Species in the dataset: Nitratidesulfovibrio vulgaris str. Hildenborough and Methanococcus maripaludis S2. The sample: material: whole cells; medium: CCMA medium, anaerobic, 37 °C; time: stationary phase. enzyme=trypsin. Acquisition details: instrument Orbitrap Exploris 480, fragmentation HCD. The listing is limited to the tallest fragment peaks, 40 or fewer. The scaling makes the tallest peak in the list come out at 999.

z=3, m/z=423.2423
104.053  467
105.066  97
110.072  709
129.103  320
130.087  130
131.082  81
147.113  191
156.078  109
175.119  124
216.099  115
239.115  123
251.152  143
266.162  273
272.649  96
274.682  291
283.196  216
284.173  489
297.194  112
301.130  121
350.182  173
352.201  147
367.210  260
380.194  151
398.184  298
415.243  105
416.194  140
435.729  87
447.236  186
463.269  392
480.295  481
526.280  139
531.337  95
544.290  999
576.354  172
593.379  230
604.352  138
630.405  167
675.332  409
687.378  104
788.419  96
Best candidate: KTHLIMPYHK
How sure: confident
Not ruled out: n/a
Molecular formula: C59H94N16O13S
Calculated monoisotopic mass: 1266.6907 Da
Share of listed intensity explained: 78%
Backbone bonds with an ion: 7 of 9
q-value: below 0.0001
From protein: Adenylosuccinate synthetase (purA, Q725K9)
Protein positions: 103-112
Species: Nitratidesulfovibrio vulgaris
Measured neutral mass: 1266.705 Da
Stretches of unproven order: K1-H3
Explained peaks:
104.05	immonium M
110.07	immonium H
129.10	y1-H2O
130.09	y1-NH3
147.11	y1
239.12	TH internal
251.15	HL internal
266.16	y2-H2O
272.65	y4++
284.17	y2
297.19	b5++
301.13	YH internal
350.18	b3-NH3
352.20	THL internal
367.21	b3
398.18	PYH internal
447.24	y3
463.27	b4-NH3
480.30	b4
526.28	y4-H2O
544.29	y4
576.35	b5-NH3
593.38	b5
675.33	y5
788.42	y6